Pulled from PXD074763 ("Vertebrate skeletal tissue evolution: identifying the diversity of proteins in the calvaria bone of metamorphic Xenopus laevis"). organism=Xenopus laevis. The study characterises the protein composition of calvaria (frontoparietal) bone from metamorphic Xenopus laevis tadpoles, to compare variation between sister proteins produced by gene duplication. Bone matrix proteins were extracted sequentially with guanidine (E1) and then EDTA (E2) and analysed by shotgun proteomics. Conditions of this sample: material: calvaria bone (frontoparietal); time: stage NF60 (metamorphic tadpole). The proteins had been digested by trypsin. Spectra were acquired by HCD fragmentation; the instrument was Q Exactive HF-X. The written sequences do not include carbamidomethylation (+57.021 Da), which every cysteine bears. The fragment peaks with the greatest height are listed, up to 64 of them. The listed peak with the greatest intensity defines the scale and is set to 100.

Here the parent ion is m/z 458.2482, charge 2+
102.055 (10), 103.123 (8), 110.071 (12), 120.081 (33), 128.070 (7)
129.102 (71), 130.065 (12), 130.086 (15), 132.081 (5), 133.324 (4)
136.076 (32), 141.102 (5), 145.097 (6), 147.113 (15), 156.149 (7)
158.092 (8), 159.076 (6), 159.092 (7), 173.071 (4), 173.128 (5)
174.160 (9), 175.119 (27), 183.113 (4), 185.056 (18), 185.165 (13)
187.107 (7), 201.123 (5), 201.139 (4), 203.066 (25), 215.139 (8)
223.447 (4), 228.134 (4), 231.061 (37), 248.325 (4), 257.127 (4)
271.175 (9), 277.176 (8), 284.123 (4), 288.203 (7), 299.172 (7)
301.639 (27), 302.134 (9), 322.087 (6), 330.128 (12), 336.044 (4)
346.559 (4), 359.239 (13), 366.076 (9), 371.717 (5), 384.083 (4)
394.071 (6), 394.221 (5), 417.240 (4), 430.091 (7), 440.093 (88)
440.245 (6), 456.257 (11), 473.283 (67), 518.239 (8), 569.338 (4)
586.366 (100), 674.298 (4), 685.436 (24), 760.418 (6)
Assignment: DDVLNALR
Reliability: confident
Modifications: none | Monoisotopic mass: 914.4821 Da | Error: -0.3 ppm | Intensity explained: 39% | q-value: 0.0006 | Protein: Cochlin (coch.L, A0A1L8FAX6) | Precursor neutral mass: 914.482 Da
Peak labels: 175.119 = y1, 288.203 = y2, 359.239 = y3, 473.283 = y4, 586.366 = y5, 685.436 = y6, 231.061 = b2, 330.128 = b3, 158.092 = y1-NH3, 271.175 = y2-NH3, 456.257 = y4-NH3, 569.338 = y5-NH3, 203.066 = a2, 302.134 = a3, 299.172 = internal-LNA